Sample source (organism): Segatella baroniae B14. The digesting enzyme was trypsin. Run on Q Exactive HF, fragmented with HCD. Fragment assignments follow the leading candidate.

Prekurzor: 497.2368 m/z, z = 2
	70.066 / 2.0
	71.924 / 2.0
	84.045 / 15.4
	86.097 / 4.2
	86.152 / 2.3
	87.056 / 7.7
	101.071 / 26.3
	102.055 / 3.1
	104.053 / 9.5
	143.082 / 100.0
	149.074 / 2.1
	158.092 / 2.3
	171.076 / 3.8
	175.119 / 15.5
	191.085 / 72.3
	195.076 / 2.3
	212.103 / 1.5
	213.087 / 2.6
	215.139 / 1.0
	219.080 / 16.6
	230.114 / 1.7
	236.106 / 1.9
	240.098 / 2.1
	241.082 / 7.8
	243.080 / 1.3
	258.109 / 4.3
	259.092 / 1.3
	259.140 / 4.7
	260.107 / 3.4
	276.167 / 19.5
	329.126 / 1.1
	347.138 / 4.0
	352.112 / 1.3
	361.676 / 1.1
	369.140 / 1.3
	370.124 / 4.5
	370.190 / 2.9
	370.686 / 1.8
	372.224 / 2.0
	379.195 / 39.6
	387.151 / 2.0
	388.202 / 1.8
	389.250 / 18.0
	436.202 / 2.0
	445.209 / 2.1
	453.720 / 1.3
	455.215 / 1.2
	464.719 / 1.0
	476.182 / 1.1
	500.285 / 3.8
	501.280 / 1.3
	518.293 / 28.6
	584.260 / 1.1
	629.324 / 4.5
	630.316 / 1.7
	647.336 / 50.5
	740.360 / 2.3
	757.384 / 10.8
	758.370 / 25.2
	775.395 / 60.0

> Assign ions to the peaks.
84.045 imm. E-H2O; 86.097 imm. L/I; 101.071 imm. Q; 102.055 imm. E; 104.053 imm. M; 158.092 y1-NH3; 175.119 y1; 191.085 a2; 215.139 internal LT; 219.080 b2; 230.114 internal QE-CO; 240.098 internal QE-H2O; 241.082 internal EE-H2O; 258.109 internal QE; 259.092 internal EE; 259.140 y2-NH3; 260.107 internal MQ; 276.167 y2; 329.126 b3-H2O; 347.138 b3; 369.140 internal QEE-H2O; 372.224 y3-NH3; 379.195 y6-H2O++; 387.151 internal QEE; 388.202 y6++; 389.250 y3; 445.209 y7-NH3++; 453.720 y7++; 476.182 b4; 500.285 y4-H2O; 518.293 y4; 629.324 y5-H2O; 630.316 y5-NH3; 647.336 y5; 757.384 y6-H2O; 758.370 y6-NH3; 775.395 y6

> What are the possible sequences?
SMQEELTR
Estimated probability: 99%

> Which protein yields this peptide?
Cationic outer membrane protein OmpH (ompH_1, D8DT44), residues 57 to 64.

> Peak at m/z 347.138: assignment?
m/z 347.138 = b3; the first 3 residues (SMQ), charge 1+.